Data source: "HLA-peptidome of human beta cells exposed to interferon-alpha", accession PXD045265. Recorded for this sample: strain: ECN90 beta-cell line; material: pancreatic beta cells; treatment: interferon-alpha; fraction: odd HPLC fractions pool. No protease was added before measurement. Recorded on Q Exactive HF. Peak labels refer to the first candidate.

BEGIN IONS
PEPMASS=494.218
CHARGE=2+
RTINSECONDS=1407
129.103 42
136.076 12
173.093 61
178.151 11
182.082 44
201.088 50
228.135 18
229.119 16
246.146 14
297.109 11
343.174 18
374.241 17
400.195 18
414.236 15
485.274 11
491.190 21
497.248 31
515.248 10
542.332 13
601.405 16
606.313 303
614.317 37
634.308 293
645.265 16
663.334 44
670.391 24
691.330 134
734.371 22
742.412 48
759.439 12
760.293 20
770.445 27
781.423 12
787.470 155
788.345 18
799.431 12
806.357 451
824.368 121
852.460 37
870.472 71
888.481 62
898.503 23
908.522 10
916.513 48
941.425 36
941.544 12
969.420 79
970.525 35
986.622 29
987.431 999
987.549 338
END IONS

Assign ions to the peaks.
- 182.082: y1
- 297.109: y2
- 491.190: y4
- 645.265: y6
- 760.293: y7
- 343.174: b3
- 400.195: b4
- 497.248: b5
- 634.308: b6
- 691.330: b7
- 806.357: b8
- 788.345: b8-H2O
- 606.313: a6
- 663.334: a7
- 987.431: precursor
- 136.076: imm. Y

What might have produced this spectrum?
ARDGPHGDY, probability 0.99
Probably co-isolated: AEGEKVKQV, charge 2, m/z 494.28; its peaks: b2 201.088, y2 246.146, y3 374.241, b5 515.248, y5 601.405, b6 614.317, b7 742.412, y7 787.470, b8 870.472, y8 916.513